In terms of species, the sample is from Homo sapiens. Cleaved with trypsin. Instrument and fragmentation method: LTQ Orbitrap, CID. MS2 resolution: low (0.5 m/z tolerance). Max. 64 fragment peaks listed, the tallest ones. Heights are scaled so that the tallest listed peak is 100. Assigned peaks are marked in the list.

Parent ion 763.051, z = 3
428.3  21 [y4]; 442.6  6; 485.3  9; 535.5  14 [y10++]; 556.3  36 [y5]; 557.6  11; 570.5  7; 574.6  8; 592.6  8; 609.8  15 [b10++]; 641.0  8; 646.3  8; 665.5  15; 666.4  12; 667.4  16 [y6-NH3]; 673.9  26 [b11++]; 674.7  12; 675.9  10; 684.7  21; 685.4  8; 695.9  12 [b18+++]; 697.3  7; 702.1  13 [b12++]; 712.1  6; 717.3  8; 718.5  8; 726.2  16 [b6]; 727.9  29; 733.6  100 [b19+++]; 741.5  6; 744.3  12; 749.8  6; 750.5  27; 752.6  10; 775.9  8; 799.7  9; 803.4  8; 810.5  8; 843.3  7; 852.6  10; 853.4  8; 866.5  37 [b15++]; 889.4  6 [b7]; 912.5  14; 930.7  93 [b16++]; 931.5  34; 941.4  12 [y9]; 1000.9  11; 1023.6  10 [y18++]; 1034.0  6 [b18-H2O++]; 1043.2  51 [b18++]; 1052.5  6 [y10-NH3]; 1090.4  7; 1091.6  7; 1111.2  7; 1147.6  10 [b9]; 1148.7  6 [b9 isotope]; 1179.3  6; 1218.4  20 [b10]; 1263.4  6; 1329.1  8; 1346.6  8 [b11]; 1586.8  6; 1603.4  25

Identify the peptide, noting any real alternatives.
LKPEEEYEEAQGEAQKPQLA
Confidence: 99%

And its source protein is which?
Large ribosomal subunit protein mL45 (MRPL45, Q9BRJ2), residues 287 to 306.